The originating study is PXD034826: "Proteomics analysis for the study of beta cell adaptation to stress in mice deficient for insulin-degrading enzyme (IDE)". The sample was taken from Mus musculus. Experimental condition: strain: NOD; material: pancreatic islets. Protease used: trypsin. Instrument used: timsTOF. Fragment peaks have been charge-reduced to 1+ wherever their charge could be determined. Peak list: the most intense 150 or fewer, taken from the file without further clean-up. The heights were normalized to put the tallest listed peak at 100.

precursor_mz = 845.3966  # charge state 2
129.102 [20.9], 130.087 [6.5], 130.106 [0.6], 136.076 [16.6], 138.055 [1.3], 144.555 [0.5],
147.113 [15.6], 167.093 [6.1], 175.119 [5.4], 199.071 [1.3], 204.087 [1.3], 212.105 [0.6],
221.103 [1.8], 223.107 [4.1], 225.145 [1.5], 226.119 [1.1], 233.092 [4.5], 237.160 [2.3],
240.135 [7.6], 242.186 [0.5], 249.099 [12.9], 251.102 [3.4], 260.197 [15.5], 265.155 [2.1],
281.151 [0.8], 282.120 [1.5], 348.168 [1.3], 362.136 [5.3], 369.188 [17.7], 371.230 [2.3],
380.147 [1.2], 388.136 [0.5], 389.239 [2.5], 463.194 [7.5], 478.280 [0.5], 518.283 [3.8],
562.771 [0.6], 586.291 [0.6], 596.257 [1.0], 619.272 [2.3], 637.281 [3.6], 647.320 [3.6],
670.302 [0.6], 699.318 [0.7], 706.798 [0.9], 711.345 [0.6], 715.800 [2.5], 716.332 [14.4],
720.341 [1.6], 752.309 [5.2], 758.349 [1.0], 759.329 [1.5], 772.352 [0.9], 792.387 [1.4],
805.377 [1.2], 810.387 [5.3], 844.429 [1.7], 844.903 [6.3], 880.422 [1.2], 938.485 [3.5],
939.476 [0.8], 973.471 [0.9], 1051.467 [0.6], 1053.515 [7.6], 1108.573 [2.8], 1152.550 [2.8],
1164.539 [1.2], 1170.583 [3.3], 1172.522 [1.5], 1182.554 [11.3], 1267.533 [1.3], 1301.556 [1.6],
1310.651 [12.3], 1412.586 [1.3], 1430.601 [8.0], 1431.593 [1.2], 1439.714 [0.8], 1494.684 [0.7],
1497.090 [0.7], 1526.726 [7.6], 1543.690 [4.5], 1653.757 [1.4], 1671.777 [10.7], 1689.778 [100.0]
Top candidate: YSEKEDKYEEEIK (prob. 99%)
Mods: none; Formula: C74H112N16O29; Calculated monoisotopic mass: 1688.7781 Da; Mass error: +0.3 ppm; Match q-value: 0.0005; From protein: Tropomyosin alpha-4 chain (Tpm4, Q6IRU2); Position in protein: 178-190; Protein's organism: Mus musculus; Measured neutral mass: 1688.779 Da; Order not shown by the fragments: none
Peak assignments: 147.11 (y1) | 260.20 (y2) | 389.24 (y3) | 518.28 (y4) | 647.32 (y5) | 810.39 (y6) | 938.49 (y7) | 1053.52 (y8) | 1182.55 (y9) | 1310.65 (y10) | 720.34 (y11(2+)) | 1526.73 (y12) | 251.10 (b2) | 380.15 (b3) | 637.28 (b5) | 752.31 (b6) | 1172.52 (b9) | 1301.56 (b10) | 1430.60 (b11) | 715.80 (b11(2+)) | 1543.69 (b12) | 772.35 (b12(2+)) | 129.10 (y1-H2O) | 130.09 (y1-NH3) | 242.19 (y2-H2O) | 371.23 (y3-H2O) | 792.39 (y6-H2O) | 1164.54 (y9-H2O) | 711.35 (y11-H2O(2+)) | 233.09 (b2-H2O) | 362.14 (b3-H2O) | 619.27 (b5-H2O) | 1412.59 (b11-H2O) | 706.80 (b11-H2O(2+)) | 223.11 (a2) | 1689.78 (precursor) | 388.14 (internal EEE) | 136.08 (Imm-Y) | 130.11 (y1-H2O+i) | 1431.59 (b11+i)